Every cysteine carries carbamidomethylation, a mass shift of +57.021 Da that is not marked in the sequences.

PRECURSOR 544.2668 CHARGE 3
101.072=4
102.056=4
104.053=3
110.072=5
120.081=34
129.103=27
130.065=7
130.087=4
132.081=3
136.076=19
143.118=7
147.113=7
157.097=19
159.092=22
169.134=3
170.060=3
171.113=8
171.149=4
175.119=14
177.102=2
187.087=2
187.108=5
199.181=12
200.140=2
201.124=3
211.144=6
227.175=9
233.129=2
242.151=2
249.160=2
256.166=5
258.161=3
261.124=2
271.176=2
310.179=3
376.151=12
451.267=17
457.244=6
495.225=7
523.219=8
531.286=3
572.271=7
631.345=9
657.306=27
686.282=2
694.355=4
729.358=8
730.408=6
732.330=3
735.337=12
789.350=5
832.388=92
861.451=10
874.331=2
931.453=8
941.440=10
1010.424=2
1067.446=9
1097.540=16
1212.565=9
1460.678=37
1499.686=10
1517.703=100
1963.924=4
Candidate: LGFTDRPDYDYLR
Confidence: 99%
Mods: none
Calculated monoisotopic mass: 1629.7787 Da
Precursor mass error: -0.1 ppm
Explained intensity: 47%
Bonds covered: 9 of 12
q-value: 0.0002
Organism: Trypanosoma brucei
Marked peaks:
Imm-F 120.081
Imm-Y 136.076
a2 143.118
b2 171.113
y1 175.119
y2-NH3 271.176
int. PDY 376.151
y3 451.267
y10^2 657.306
y5 729.358
y7 941.440
y8 1097.540
y9 1212.565
y11 1460.678
y12-H2O 1499.686
y12 1517.703

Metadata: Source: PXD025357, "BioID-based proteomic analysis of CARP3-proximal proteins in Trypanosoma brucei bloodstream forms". Material from Trypanosoma brucei was analysed. Sample conditions: material: cells; time: bloodstream form. The peptides come from proteins digested with trypsin. Spectra were acquired on Q Exactive. These are deconvoluted peaks, so an ion of higher charge, the precursor included, can appear at its 1+ m/z.